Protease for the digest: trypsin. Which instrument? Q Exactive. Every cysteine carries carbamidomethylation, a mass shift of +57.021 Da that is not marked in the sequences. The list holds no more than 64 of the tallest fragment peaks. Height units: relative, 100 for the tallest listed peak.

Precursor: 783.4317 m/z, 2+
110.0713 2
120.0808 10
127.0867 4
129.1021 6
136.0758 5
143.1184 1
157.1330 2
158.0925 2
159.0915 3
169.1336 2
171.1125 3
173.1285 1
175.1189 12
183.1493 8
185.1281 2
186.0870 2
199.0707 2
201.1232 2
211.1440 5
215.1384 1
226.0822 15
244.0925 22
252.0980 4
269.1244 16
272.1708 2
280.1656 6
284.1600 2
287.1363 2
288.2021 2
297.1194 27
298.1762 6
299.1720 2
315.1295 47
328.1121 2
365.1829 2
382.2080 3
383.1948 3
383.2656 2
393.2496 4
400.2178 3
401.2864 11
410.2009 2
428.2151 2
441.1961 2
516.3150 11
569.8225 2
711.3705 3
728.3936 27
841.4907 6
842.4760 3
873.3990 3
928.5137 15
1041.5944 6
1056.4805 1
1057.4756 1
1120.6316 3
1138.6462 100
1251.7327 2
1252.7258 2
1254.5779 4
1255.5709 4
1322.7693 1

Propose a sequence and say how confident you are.
ENALPLSIPDDLLR
Match confidence: very strong, 99%

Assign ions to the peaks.
157.13 is AL-28 internal, 158.09 is y1-17, 173.13 is LS-28 internal, 175.12 is y1, 183.15 is LP-28 internal, 185.13 is AL internal, 186.09 is NA internal, 201.12 is LS internal, 211.14 is LP internal, 226.08 is b2-18, 244.09 is b2, 280.17 is PLS-18 internal, 287.14 is a3, 288.20 is y2, 297.12 is b3-18, 298.18 is PLS internal, 299.17 is NAL internal, 315.13 is b3, 328.11 is PDD internal, 400.22 is a4, 401.29 is y3, 410.20 is b4-18, 428.22 is b4, 441.20 is IPDD internal, 516.32 is y4, 569.82 is y10^2+, 711.37 is y6-17, 728.39 is y6, 928.51 is y8, 1041.59 is y9, 1120.63 is y10-18, 1138.65 is y10, 1251.73 is y11, 1252.73 is y11 isotope, 1322.77 is y12

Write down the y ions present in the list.
y1, y2, y3, y4, y6, y8, y9, y10, y11 and y12.

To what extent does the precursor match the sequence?
Error in ppm: +1.8 (calculated m/z 783.4303).

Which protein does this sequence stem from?
Mitochondria-eating protein C-terminal domain-containing protein (DPMN_116821, A0A9D4KNQ1), residues 69 to 82.